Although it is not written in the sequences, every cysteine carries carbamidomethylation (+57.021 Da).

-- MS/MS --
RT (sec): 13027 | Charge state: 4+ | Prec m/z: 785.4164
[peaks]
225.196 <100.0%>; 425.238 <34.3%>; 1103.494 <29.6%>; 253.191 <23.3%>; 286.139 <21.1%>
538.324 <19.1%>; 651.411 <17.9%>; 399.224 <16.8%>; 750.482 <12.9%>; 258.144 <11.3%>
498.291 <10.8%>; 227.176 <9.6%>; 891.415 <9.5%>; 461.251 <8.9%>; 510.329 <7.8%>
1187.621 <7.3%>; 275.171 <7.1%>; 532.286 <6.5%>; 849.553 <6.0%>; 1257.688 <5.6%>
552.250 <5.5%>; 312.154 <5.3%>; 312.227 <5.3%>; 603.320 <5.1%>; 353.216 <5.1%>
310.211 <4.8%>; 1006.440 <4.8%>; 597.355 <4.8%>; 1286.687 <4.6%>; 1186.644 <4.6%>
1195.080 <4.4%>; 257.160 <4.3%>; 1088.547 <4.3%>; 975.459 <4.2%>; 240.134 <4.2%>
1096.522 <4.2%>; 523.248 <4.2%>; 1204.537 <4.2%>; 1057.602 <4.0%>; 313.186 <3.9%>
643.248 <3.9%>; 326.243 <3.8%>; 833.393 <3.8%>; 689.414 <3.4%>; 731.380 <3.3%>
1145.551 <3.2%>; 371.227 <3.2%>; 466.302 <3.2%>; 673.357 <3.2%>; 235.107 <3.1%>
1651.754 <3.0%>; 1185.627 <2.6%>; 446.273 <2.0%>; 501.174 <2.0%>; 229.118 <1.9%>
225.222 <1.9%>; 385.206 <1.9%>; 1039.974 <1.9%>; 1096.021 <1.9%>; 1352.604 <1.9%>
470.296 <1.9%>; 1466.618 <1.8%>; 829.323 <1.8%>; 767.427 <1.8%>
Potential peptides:
1. [Delta:H(2)C(2)]-LLGDILVVVLAAHFGKDFTPDCQAAWQK | 0.90
Modified residues: an acetaldehyde adduct on the N-terminus | Precursor error: -0.2 ppm | Explained intensity: 79% | Backbone bonds with an ion: 19 of 27 | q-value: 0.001 | Precursor neutral mass: 3137.636 Da
Labelled peaks:
275.17: y2
461.25: y3
532.29: y4
603.32: y5
731.38: y6
891.42: y7
1006.44: y8
1103.49: y9
552.25: y9^2
1204.54: y10
1466.62: y12
1651.75: y14
1096.02: y19^2
1145.55: y20^2
1195.08: y21^2
253.19: b2
310.21: b3
425.24: b4
538.32: b5
651.41: b6
750.48: b7
849.55: b8
257.16: y2-H2O
258.14: y2-NH3
225.20: a2
510.33: a5
227.18: internal-IL
229.12: internal-DI
286.14: internal-LGD
312.23: internal-LVV
326.24: internal-ILV
399.22: internal-LGDI
501.17: internal-PDCQ
643.25: internal-PDCQAA
1096.52: y19^2 isotope

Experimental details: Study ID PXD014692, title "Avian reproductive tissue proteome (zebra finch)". Organism(s): Taeniopygia guttata. The sample: run type: fraction series; extract: RIPA buffer protein extract, SDS-PAGE in-gel tryptic digest. Protease used: trypsin. Recorded with HCD fragmentation (instrument: Q Exactive).